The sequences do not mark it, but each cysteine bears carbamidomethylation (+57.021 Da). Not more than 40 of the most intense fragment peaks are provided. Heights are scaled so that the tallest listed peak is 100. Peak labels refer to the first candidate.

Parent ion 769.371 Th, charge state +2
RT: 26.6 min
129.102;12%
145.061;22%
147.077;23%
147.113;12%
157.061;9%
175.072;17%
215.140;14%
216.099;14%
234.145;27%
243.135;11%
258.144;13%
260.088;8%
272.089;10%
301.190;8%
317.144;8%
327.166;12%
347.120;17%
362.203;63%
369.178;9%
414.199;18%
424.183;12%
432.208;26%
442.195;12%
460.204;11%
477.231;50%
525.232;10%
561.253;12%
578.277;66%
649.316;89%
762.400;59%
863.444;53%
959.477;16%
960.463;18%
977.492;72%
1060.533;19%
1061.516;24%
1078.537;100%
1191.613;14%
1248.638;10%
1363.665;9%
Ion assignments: 1078.537 = y11 | 649.316 = y7 | 977.492 = y10 | 578.277 = y6 | 362.203 = y4 | 762.400 = y8 | 863.444 = y9 | 477.231 = y5 | 234.145 = y2 | 432.208 = a5 | 1061.516 = b11 | 147.077 = a2 | 1060.533 = y11-H2O | 960.463 = b10 | 347.120 = b4 | 175.072 = b2 | 959.477 = y10-H2O | 216.099 = TN internal | 1191.613 = y12 | 215.140 = LT internal | 147.113 = y1 | 129.102 = y1-H2O | 561.253 = b6 | 442.195 = b5-H2O | 460.204 = b5 | 1248.638 = y13 | 272.089 = b3-H2O | 157.061 = b2-H2O | 1363.665 = y14 | 260.088 = SN(+0.98)G internal | 317.144 = TNT internal
Match: SSN(+0.98)GLTNTLATDGASK (confidence 0.99)
Formula: C61H104N18O28; Calculated mass: 1536.7267 Da; Matched intensity: 89%; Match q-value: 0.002; From protein: Fasciclin-like arabinogalactan 1 (OLEA9_A015667, A0A8S0SSC1); Residues: 265-280; Organism: Olea europaea; Measured neutral mass: 1536.727 Da

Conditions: The sample was taken from Olea europaea subsp. europaea. Conditioned medium centrifuged, filtered (0.45/0.22 µm), lyophilized, TCA/acetone precipitated (or loaded directly), S-Trap trypsin digestion, C18 StageTip cleanup; nanoLC on 50 cm C18, 90 min gradient, Orbitrap Exploris 240 positive DDA top20 HCD. Conditions of this sample: strain: cultivar Galega vulgar, embryogenic line; material: conditioned culture medium (secretome). Proteolysis: trypsin. The instrument was Orbitrap Exploris 240.